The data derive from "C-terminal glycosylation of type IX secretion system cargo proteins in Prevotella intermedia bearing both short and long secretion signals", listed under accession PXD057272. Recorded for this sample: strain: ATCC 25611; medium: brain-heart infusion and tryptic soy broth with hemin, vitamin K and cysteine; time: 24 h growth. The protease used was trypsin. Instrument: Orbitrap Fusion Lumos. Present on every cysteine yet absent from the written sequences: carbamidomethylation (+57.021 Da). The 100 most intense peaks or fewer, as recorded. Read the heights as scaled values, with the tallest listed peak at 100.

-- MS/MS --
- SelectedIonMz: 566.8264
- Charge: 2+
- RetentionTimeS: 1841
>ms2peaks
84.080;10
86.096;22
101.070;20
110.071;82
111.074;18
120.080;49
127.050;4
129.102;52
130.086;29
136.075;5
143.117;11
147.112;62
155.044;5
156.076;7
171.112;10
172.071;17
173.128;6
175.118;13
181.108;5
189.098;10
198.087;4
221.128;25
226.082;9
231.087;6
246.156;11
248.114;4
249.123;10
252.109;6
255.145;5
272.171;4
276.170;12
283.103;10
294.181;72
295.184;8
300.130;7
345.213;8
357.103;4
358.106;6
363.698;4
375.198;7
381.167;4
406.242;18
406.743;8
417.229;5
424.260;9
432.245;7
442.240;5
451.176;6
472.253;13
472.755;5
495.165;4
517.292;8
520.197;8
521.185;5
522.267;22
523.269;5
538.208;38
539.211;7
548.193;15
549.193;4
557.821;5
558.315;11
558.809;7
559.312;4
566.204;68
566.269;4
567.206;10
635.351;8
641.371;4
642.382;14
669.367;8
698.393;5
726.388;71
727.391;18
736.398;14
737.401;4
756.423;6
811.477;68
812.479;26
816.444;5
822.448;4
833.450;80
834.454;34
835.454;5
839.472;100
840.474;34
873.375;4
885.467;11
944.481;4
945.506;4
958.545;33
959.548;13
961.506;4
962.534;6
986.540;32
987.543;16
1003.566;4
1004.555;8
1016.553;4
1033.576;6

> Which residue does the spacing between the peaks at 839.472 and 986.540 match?
A difference of 147.068 is observed; it matches phenylalanine (F), residue mass 147.068.

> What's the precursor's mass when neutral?
Taking the proton mass 1.00728 off the m/z and then multiplying by 2 gives 1131.638 Da.

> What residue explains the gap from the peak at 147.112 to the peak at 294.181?
gap=147.069; residue=phenylalanine (F); residue mass=147.068

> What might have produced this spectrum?
VADRLNGIFK
P(correct): 99%

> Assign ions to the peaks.
147.112 is y1 +K | 294.181 is y2 +F | 424.260 is y7++ | 962.534 is y8 +D | 1033.576 is y9 +A | 517.292 is y9++ | 171.112 is b2 +VA | 442.240 is b4 +DR | 669.367 is b6 +LN | 726.388 is b7 +G | 363.698 is b7++ | 839.472 is b8 +I | 986.540 is b9 +F | 129.102 is y1-H2O | 130.086 is y1-NH3 | 276.170 is y2-H2O | 945.506 is y8-NH3 | 1016.553 is y9-NH3 | 822.448 is b8-NH3 | 143.117 is a2 | 641.371 is a6 | 698.393 is a7 | 811.477 is a8 | 958.545 is a9 | 557.821 is prec-H2O++ | 558.315 is prec-NH3++ | 84.080 is imm(K-NH3) | 86.096 is imm(L/I) | 120.080 is imm(F) | 295.184 is y2 isotope | 727.391 is b7 isotope | 812.479 is a8 isotope | 840.474 is b8 isotope | 959.548 is a9 isotope | 987.543 is b9 isotope

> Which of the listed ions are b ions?
b2, b4, b6, b7, b8 and b9.